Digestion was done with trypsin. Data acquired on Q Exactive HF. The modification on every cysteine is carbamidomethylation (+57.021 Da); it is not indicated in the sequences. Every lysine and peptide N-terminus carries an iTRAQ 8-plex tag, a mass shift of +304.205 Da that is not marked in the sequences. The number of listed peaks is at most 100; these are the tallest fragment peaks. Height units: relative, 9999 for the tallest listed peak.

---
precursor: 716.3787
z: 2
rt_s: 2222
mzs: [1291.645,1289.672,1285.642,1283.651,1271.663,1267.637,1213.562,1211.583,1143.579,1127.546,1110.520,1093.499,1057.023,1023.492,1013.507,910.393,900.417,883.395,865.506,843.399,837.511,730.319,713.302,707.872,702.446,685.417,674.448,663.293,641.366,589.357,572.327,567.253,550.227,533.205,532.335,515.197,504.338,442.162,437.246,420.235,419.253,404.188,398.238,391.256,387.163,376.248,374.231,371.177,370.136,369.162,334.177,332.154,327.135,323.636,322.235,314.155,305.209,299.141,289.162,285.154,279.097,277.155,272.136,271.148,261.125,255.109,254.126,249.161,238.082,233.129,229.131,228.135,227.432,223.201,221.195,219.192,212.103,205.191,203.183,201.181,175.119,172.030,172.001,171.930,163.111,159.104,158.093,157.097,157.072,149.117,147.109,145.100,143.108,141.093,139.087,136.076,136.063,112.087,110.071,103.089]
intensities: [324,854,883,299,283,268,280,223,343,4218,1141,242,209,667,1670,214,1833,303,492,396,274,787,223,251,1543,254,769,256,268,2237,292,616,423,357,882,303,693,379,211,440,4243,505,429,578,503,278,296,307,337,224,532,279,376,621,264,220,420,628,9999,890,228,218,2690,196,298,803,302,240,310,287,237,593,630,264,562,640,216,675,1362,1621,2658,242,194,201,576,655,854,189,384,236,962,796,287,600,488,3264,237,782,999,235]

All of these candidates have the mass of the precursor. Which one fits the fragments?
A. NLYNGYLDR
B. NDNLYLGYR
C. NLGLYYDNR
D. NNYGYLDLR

Best fit: C
Matched b and y fragment ions: 5 for A, 3 for B, 14 for C and 3 for D.

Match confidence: secure, 99%
Peak assignments: y1 +R (175.119); y2 +N (289.162); y3 +D (404.188); y4 +Y (567.253); y5 +Y (730.319); y6 +L (843.399); y7 +G (900.417); y8 +L (1013.507); b1 +N (419.253); b2 +L (532.335); b3 +G (589.357); b4 +L (702.446); b5 +Y (865.506); b7 +YD (1143.579); y1-NH3 (158.093); y2-NH3 (272.136); y3-NH3 (387.163); y4-NH3 (550.227); y7-NH3 (883.395); b3-NH3 (572.327); b4-NH3 (685.417); a1 (391.256); a2 (504.338); a4 (674.448); a5 (837.511); precursor-NH3++ (707.872); internal-LY-CO (249.161); internal-LY (277.155); internal-YD (279.097); internal-YY-CO (299.141); internal-YY (327.135); internal-GLY (334.177); internal-YYD (442.162); immonium R-NH3 (112.087); immonium Y (136.076)